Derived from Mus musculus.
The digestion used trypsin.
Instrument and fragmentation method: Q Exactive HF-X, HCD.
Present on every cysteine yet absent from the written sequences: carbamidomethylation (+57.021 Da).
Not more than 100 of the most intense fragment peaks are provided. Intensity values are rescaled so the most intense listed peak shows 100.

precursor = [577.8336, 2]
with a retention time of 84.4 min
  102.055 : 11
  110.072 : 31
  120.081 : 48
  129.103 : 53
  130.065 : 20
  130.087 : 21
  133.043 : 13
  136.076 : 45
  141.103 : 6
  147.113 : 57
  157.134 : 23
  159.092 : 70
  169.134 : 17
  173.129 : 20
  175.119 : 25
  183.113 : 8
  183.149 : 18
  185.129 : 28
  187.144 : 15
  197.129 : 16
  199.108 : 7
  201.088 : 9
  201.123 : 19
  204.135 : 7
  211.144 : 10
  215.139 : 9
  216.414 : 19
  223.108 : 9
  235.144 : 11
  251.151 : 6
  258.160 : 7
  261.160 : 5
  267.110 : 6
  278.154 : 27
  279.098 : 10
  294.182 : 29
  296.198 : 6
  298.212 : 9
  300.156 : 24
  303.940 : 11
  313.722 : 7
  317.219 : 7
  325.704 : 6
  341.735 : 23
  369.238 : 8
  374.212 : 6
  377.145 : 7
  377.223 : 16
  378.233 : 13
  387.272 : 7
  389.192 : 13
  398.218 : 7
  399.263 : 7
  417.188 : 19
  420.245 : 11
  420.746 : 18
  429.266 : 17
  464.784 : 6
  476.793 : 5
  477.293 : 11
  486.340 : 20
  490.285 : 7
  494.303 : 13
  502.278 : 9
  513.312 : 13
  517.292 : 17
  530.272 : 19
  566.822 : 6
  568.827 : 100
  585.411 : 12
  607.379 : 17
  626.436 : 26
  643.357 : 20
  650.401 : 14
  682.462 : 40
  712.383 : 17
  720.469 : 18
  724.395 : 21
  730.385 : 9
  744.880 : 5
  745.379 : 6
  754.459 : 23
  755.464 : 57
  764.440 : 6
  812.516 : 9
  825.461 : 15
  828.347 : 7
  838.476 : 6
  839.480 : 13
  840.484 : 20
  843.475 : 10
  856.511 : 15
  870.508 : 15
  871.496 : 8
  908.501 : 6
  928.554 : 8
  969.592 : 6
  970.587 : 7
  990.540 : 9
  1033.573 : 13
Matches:
  EPAHLLSLFK (99%)
Formula: C55H87N13O14
Mass error: +2.7 ppm
Share of listed intensity explained: 35%
From protein: Scinderin (Scin, Q60604)
Position in protein: 478-487
Protein's organism: Mus musculus
Observed mass: 1153.653 Da
Stretches of unproven order: S7-L8
Ion assignments:
precursor-H2O++ 568.827
y1 147.113
y1-H2O 129.103
immonium F 120.081
immonium H 110.072
y2 294.182
y1-NH3 130.087
y7-NH3 840.484
b6-H2O 643.357
b5-H2O 530.272
b4-H2O 417.188
y6 720.469
y7-NH3++ 420.746
y7++ 429.266
y5 607.379
y9++ 513.312
y4 494.303
a1 102.055
b8-H2O 843.475
b7-H2O 730.385
b9-H2O 990.540
y8 928.554
a2 199.108
y8++ 464.784